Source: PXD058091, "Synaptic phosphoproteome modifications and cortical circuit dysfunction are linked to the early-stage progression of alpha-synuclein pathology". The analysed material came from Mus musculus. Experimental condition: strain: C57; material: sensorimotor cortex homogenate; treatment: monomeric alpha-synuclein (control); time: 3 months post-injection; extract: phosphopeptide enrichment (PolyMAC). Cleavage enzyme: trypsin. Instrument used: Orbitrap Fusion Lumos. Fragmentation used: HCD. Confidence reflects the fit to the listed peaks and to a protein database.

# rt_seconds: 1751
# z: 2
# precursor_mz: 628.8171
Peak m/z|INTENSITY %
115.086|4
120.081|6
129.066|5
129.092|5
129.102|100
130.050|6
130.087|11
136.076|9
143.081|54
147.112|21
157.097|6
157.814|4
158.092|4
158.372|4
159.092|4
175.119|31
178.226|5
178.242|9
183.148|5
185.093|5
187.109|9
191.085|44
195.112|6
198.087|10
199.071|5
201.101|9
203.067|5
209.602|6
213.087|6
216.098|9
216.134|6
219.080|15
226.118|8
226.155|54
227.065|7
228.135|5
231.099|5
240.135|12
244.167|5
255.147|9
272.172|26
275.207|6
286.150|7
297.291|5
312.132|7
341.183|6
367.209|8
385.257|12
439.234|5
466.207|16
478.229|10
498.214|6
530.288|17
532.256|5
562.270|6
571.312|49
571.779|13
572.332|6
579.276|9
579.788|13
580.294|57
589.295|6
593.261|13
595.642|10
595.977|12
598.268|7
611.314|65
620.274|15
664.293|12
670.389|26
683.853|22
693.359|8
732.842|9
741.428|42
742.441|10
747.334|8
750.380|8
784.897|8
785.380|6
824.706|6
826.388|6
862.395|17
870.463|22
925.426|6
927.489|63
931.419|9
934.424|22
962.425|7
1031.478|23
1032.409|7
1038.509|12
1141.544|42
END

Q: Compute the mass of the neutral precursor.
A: 1255.620 Da, where the mass equals 2 times (m/z − 1.00728).

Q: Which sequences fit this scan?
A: GGSQGEAVGELPR 99%

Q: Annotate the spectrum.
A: 175.12 (y1), 272.17 (y2), 385.26 (y3), 670.39 (y6), 741.43 (y7), 870.46 (y8), 927.49 (y9), 158.09 (y1-NH3), 255.15 (y2-NH3), 1038.51 (y10-NH3), 312.13 (b4-H2O), 228.14 (internal-AVG)